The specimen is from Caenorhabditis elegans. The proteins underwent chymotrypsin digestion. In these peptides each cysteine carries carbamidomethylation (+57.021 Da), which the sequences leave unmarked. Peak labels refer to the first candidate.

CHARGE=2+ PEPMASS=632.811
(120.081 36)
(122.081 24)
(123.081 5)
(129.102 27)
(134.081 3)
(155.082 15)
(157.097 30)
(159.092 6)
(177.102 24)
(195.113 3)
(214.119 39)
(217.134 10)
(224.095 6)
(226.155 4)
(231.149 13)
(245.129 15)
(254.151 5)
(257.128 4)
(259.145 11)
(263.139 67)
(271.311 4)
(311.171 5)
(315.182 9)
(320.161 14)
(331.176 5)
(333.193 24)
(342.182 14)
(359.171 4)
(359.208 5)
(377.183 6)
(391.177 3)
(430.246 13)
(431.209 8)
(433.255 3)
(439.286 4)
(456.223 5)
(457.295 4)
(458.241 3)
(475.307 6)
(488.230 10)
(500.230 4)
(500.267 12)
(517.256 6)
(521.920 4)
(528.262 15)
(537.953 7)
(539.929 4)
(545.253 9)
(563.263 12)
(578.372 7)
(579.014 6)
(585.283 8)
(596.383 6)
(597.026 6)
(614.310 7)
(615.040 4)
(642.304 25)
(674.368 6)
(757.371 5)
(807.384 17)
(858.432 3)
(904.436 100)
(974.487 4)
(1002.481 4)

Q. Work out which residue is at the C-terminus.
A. Phenylalanine, F.

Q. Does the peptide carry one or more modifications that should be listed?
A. The answer is no.

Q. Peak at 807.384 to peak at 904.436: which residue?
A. Observed difference: 97.052. Matching residue: proline (P). Residue mass: 97.053.

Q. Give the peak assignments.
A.
y2 +PF	263.139
y3 +G	320.161
y4 +G	377.183
y5 +W	563.263
y7 +PF	807.384
y8 +P	904.436
b2 +GV	157.097
b3 +G	214.119
b5 +FP	458.241
b10	1002.481
y2-H2O	245.129
y4-H2O	359.171
a2	129.102
a5	430.246
a10	974.487
internal GP	155.082
internal PP	195.113
internal FPP	342.182
internal FWG	391.177
internal PFW	431.209
internal PFWG	488.230
internal PPFW	528.262
internal PFWGG	545.253
internal PPFWG	585.283
internal PPFWGG	642.304
Imm-F	120.081
Imm-W	159.092

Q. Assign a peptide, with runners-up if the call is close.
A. GVGFPPFWGGPF [almost certain, 99%]

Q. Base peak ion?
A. The ion y8 gives the peak at m/z 904.436; it corresponds to the last 8 residues (PPFWGGPF), charge 1+.

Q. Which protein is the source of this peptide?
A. Trifunctional enzyme subunit alpha, mitochondrial (ech-1.2, Q9GYT0), residues 725 to 736.

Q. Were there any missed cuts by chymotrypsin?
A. The peptide has 2, after F7 and W8.